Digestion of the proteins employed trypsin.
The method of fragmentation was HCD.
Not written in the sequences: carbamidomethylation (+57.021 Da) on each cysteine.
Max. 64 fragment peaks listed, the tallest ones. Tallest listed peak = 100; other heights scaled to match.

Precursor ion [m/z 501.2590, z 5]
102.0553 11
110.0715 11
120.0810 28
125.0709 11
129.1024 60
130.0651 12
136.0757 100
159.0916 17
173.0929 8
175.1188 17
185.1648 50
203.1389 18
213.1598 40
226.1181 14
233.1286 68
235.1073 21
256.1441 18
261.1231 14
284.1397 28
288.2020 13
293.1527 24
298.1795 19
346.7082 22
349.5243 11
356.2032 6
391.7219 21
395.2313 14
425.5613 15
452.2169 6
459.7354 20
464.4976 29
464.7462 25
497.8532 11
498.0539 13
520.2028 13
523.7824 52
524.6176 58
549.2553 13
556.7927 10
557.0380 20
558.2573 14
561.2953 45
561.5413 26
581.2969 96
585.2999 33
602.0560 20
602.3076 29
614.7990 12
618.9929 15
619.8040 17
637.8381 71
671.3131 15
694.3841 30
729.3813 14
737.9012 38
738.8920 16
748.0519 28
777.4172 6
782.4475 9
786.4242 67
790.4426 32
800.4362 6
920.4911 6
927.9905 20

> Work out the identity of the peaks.
y1 +R 175.1188, y2 +L 288.2020, y7^2 459.7354, y8^2 +K 523.7824, y8^3 349.5243, y9^2 +D 581.2969, y10^2 +L 637.8381, y10^3 425.5613, y11^2 +L 694.3841, y12^2 +S 737.9012, y13^2 +P 786.4242, y13^3 524.6176, y15^2 +PW 927.9905, y15^3 618.9929, y19^3 748.0519, b2 +PY 261.1231, b5 +GSD 520.2028, b10^2 558.2573, b11^2 +L 614.7990, y12-17^2 729.3813, y13-18^2 777.4172, b10-18^2 549.2553, a2 233.1286, parent-17^5 497.8532, internal-PW-28 256.1441, internal-PW 284.1397, immonium E 102.0553, immonium Y 136.0757, immonium W 159.0916, parent-17^5 M+1 498.0539

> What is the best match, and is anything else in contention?
1. PYGSDKPWPSLLDKEREESLR (prob. 99%)

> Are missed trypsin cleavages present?
Uncut after K14 and R16; total 2.

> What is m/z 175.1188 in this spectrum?
The m/z 175.1188 peak is y1, meaning the last residue (R), charge 1+.

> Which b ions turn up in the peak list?
b2, b5, b10 and b11.

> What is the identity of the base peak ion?
m/z 136.0757 is immonium Y: the immonium ion of tyrosine.